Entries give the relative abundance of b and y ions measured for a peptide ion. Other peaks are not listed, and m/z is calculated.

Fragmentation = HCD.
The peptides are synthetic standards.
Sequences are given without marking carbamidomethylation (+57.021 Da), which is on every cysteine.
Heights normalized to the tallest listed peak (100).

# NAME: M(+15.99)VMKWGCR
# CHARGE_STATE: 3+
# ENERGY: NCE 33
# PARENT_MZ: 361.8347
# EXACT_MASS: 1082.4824
m/z (Th)   Relative % ion
================================
168.078    2          y2++
175.119    83         y1
196.589    1          y3++
247.111    2          b2
335.150    17         y2
353.676    9          y5++
378.152    1          b3
392.171    100        y3
419.197    5          y6++
578.250    98         y4
692.326    2          b5
706.345    17         y5
837.386    3          y6
$$$$

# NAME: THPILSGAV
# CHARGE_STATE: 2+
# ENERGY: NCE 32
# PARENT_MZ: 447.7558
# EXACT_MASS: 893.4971
m/z (Th)   Relative % ion
================================
118.086    100        y1
189.123    31         y2
239.114    56         b2
246.145    1          y3
336.167    7          b3
353.698    1          b7++
389.216    5          b8++
446.261    3          y5
449.251    20         b4
562.335    6          b5
656.398    2          y7
706.388    20         b7
777.425    31         b8
$$$$

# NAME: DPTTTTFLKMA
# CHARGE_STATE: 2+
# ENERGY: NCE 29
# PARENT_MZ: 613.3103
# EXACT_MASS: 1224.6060
m/z (Th)   Relative % ion
================================
213.087    61         b2
221.095    82         y2
314.135    60         b3
349.190    100        y3
415.182    15         b4
462.274    47         y4
507.270    12         y9++
555.797    32         y10++
609.343    25         y5
710.391    42         y6
764.346    13         b7
811.438    56         y7
877.430    63         b8
912.486    56         y8
1005.525   19         b9
1013.534   48         y9
$$$$

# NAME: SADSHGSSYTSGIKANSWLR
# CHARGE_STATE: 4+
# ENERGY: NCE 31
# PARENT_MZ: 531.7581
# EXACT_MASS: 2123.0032
m/z (Th)   Relative % ion
================================
159.076    48         b2
175.119    48         y1
274.103    4          b3
288.203    17         y2
411.563    4          y11+++
437.748    59         y7++
474.282    13         y3
494.290    11         y8++
498.194    8          b5
522.801    41         y9++
555.216    11         b6
561.314    15         y4
566.317    95         y10++
588.632    25         y16+++
616.841    69         y11++
617.643    13         y17+++
642.248    10         b7
650.638    16         b19+++
655.985    28         y18+++
675.357    45         y5
679.664    15         y19+++
698.373    7          y12++
741.889    12         y13++
746.394    100        y6
785.405    6          y14++
813.915    24         y15++
874.489    53         y7
892.343    11         b9
1044.595   8          y9
$$$$

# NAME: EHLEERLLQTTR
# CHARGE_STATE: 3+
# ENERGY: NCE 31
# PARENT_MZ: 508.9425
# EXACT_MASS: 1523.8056
m/z (Th)   Relative % ion
================================
175.119    5          y1
253.140    1          y4++
267.109    17         b2
276.167    1          y2
309.682    1          y5++
377.214    4          y3
380.193    4          b3
397.693    1          b6++
444.275    5          y7++
454.235    1          b7++
505.273    8          y4
508.796    31         y8++
510.777    1          b8++
573.317    47         y9++
574.807    1          b9++
618.357    3          y5
629.859    100        y10++
638.278    1          b5
698.389    3          y11++
731.441    2          y6
907.463    1          b7
$$$$

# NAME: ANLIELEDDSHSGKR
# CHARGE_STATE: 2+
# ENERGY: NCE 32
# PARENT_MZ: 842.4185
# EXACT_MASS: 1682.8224
m/z (Th)   Relative % ion
================================
175.119    17         y1
186.087    81         b2
299.171    100        b3
303.214    3          y2
360.235    6          y3
412.255    12         b4
447.267    13         y4
515.731    2          y9++
541.298    12         b5
572.273    10         y10++
584.326    7          y5
636.794    14         y11++
654.382    4          b6
671.358    35         y6
693.336    24         y12++
749.878    16         y13++
786.385    24         y7
806.900    6          y14++
901.412    31         y8
1030.455   52         y9
1143.539   57         y10
1272.582   91         y11
1324.602   4          b12
1385.666   26         y12
1498.750   3          y13
1509.718   4          b14
$$$$

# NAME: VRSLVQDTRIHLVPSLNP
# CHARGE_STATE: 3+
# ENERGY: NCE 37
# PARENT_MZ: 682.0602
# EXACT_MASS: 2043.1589
m/z (Th)   Relative % ion
================================
116.071    79         y1
230.114    13         y2
256.177    7          b2
528.301    9          b9++
653.373    65         b11++
709.915    68         b12++
759.449    100        b13++
798.447    76         b7
851.492    26         b15++
908.034    20         b16++
965.055    37         b17++
$$$$

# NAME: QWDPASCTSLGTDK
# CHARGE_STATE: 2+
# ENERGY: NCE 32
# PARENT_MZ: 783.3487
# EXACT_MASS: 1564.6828
m/z (Th)   Relative % ion
================================
147.113    10         y1
262.140    11         y2
315.145    9          b2
363.187    7          y3
420.209    29         y4
430.172    12         b3
533.293    17         y5
568.766    44         y11++
620.325    21         y6
721.373    19         y7
881.403    21         y8
968.435    54         y9
1039.472   25         y10
1136.525   100        y11
1251.552   35         y12
$$$$

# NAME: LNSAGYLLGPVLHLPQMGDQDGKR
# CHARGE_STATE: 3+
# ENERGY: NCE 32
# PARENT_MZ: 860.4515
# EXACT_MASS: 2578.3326
m/z (Th)   Relative % ion
================================
175.119    65         y1
228.134    49         b2
315.166    17         b3
360.235    47         y3
386.203    10         b4
566.264    11         y10++
603.321    26         y5
606.288    12         b6
719.372    13         b7
747.878    12         y13++
845.938    21         y15++
874.449    55         y16++
930.991    23         y17++
931.503    51         b18++
987.533    27         y18++
1069.065   16         y19++
1097.576   26         y20++
1131.521   100        y10
1176.610   15         y22++
1244.605   22         y11
1381.664   21         y12
$$$$

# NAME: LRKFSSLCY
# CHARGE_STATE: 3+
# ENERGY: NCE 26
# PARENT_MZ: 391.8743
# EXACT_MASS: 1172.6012
m/z (Th)   Relative % ion
================================
182.081    100        y1
270.192    4          b2
316.698    2          b5++
342.112    9          y2
360.214    7          b6++
416.756    35         b7++
496.771    24         b8++
632.388    8          b5
719.420    10         b6
832.504    15         b7
$$$$

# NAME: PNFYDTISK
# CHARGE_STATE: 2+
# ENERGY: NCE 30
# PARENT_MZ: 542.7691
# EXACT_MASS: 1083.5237
m/z (Th)   Relative % ion
================================
147.113    87         y1
212.103    94         b2
234.145    64         y2
359.171    29         b3
448.277    36         y4
563.304    32         y5
637.262    16         b5
726.367    54         y6
873.435    80         y7
987.478    100        y8
$$$$

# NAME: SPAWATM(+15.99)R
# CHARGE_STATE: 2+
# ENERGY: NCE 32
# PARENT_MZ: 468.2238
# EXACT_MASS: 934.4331
m/z (Th)   Relative % ion
================================
175.119    29         y1
185.092    99         b2
256.129    76         b3
322.154    7          y2
340.663    6          y5++
376.181    5          y6++
423.202    32         y3
424.708    72         y7++
442.208    14         b4
494.239    100        y4
513.246    2          b5
680.318    83         y5
751.356    63         y6
848.408    3          y7
$$$$

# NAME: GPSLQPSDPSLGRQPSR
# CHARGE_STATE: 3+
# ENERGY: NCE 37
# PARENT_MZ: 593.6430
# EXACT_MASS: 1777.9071
m/z (Th)   Relative % ion
================================
155.081    6          b2
175.119    5          y1
242.114    11         b3
262.151    1          y2
350.696    1          y6++
355.198    2          b4
359.204    2          y3
407.238    1          y7++
450.754    1          y8++
483.256    1          b5
487.262    2          y4
499.281    100        y9++
556.794    1          y10++
580.309    1          b6
600.310    2          y11++
648.836    25         y12++
667.341    1          b7
700.385    1          y6
712.866    2          y13++
769.408    2          y14++
782.368    1          b8
812.924    2          y15++
900.501    1          y8
997.554    2          y9
1112.581   1          y10
1296.666   1          y12
$$$$

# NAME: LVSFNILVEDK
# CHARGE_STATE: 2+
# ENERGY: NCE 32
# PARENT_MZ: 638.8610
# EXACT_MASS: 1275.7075
m/z (Th)   Relative % ion
================================
147.113    11         y1
213.160    46         b2
262.140    8          y2
300.192    9          b3
391.182    14         y3
490.251    22         y4
561.303    4          b5
582.319    3          y10++
603.335    30         y5
674.387    9          b6
716.419    10         y6
830.462    23         y7
977.530    15         y8
1064.562   100        y9
1163.631   8          y10
$$$$